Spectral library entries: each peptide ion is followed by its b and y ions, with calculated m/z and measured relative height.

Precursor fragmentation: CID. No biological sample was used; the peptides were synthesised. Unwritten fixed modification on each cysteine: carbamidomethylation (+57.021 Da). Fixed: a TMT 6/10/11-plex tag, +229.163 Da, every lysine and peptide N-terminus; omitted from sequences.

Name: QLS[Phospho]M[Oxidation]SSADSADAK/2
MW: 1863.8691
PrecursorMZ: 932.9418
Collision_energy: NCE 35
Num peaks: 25
358.23 11 b1
376.28 24 y1
447.31 89 y2
453.74 1 y7++
471.31 10 b2
540.77 27 y9++
562.34 8 y3
614.29 1 y10++
633.38 5 y4
720.41 67 y5
754.33 2 y12++
785.35 4 b4
835.44 100 y6
872.38 9 b5
906.47 17 y7
993.51 11 y8
1030.45 3 b7
1080.54 9 y9
1145.47 35 b8
1227.57 18 y10
1232.51 2 b9
1394.57 3 y11
1418.57 27 b11
1489.61 6 b12
1507.65 5 y12

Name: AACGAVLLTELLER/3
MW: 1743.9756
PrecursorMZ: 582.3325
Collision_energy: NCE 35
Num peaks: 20
175.12 9 y1
301.21 1 b1
304.16 100 y2
372.24 4 b2
417.25 58 y3
493.80 51 y8++
530.33 38 y4
532.28 9 b3
589.30 6 b4
607.36 1 y11++
659.37 43 y5
660.33 40 b5
687.38 1 y12++
759.40 51 b6
760.42 88 y6
872.49 19 b7
873.50 35 y7
985.57 5 b8
986.59 10 y8
1086.62 1 b9

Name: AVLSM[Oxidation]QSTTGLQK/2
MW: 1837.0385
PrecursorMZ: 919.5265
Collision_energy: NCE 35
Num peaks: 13
301.21 33 b1
376.28 67 y1
400.28 100 b2
504.33 33 y2
513.36 100 b3
600.39 67 b4
674.44 67 y4
775.49 33 y5
875.49 67 b6
876.54 67 y6
963.57 100 y7
1091.63 67 y8
1325.69 33 y10